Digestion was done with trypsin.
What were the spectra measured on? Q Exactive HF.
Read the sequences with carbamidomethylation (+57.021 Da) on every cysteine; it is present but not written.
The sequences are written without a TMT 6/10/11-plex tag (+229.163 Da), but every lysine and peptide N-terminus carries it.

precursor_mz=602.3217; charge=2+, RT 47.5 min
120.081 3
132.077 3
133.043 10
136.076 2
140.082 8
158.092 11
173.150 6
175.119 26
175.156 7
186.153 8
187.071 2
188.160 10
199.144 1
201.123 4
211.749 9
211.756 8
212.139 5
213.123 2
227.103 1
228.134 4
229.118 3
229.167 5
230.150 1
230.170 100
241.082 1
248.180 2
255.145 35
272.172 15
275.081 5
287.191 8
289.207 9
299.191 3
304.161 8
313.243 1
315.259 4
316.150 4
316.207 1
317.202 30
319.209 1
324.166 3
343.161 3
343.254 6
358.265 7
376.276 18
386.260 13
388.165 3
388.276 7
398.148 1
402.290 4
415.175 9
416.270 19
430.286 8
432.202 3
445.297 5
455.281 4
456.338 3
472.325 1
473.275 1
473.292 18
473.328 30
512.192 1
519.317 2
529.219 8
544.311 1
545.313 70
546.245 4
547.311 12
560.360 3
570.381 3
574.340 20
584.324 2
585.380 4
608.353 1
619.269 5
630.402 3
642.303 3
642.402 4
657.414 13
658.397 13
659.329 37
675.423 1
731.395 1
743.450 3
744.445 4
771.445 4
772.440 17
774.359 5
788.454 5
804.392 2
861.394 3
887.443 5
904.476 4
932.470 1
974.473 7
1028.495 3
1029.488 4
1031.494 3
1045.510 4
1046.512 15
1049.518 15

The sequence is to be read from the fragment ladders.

The precursor, m/z 602.3217 with charge state 2+, has neutral mass 1202.629 Da.

With water plus a proton (19.018) as the starting point, the y ladder from the C-terminus reads:
y1 175.119: +156.101 = R
y2 272.172: +97.053 = P
y3 432.202: +160.030 = C(+57.02)
y4 546.245: +114.043 = N
y5 659.329: +113.084 = L/I
y6 774.359: +115.030 = D
y7 887.443: +113.084 = L/I
Subtract the last y ion from the whole peptide (MH+): 316.19 = S with the terminal +229.16

b series (read from the N-terminus; start 1.007, a proton):
b1 317.202: +316.195 = S with the terminal +229.16
b2 430.286: +113.084 = L/I
b3 545.313: +115.027 = D
b4 658.397: +113.084 = L/I
b5 772.440: +114.043 = N
b6 932.470: +160.030 = C(+57.02)
Taking water and the last b ion from MH+ leaves 253.16 = possibly P + R (order not shown)

Answer: the peptide is SLDINCPR, with calculated mass 1202.628 Da. The masses do not tell L from I, so that choice is not read from the ladders.

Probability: 99%
Assigned peaks: intact tag at 230.17 | b3 at 545.31 | y5 at 659.33 | y2-17 at 255.15 | b1 at 317.20 | y1 at 175.12 | b5 at 772.44 | y2 at 272.17 | b4 at 658.40 | y1-17 at 158.09 | immonium C(cam) at 133.04 | y3-17 at 415.18 | a1 at 289.21 | b2 at 430.29 | y4-17 at 529.22 | y7 at 887.44 | y6 at 774.36 | a6 at 904.48 | a2 at 402.29 | y4 at 546.25 | a5 at 744.45 | INC internal at 388.17 | DIN internal at 343.16 | y3 at 432.20 | y5-17 at 642.30 | a4 at 630.40 | b6 at 932.47